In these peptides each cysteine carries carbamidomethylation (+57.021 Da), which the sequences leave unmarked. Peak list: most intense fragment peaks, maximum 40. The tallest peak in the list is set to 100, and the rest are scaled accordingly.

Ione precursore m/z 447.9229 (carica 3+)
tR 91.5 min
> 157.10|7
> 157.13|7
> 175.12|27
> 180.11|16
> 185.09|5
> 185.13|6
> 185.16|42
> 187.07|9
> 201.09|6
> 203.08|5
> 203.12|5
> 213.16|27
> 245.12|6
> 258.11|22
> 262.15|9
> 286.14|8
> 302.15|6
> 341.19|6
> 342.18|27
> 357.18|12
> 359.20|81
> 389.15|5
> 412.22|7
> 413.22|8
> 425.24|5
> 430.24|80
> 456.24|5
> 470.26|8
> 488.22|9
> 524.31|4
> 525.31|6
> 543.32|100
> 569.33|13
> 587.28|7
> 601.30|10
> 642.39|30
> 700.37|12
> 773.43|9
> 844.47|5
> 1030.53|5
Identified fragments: int VG = 157.10; int LA-CO = 157.13; y1 = 175.12; y3²⁺ = 180.11; int PS = 185.09; int LA = 185.13; a2 = 185.16; int GE = 187.07; int EA = 201.09; int AM = 203.08; b2 = 213.16; y2-NH3 = 245.12; int GEA = 258.11; y2 = 262.15; int VGE = 286.14; int AMV = 302.15; y3-H2O = 341.19; y3-NH3 = 342.18; int VGEA = 357.18; y3 = 359.20; int GEAM = 389.15; y4-NH3 = 413.22; y4 = 430.24; y5-H2O = 525.31; y5 = 543.32; b6 = 569.33; y6 = 642.39; b7 = 700.37; y7 = 773.43; y8 = 844.47; y10 = 1030.53
Peptide: VLVGEAMVLAPSR (prob. 99%)
Calculated mass: 1340.7486 Da | Precursor error: -1.3 ppm | Cleavages seen: 10 of 12 | Protein: MaoC domain protein (SPO3152, Q5LNQ1) | Position in protein: 149-161 | Species: Ruegeria pomeroyi | Measured neutral mass: 1340.747 Da | Order taken from the database: V1-L2, G4-E5

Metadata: The study's record names Alteromonas macleodii and Ruegeria pomeroyi DSS-3. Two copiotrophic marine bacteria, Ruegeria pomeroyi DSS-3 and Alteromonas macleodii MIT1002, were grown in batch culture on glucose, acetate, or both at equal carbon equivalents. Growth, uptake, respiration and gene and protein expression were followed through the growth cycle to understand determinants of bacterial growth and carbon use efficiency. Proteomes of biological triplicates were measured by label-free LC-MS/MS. The sample: strain: DSS-3; material: cells; medium: acetate. Proteolysis: trypsin. Instrument = Orbitrap Fusion.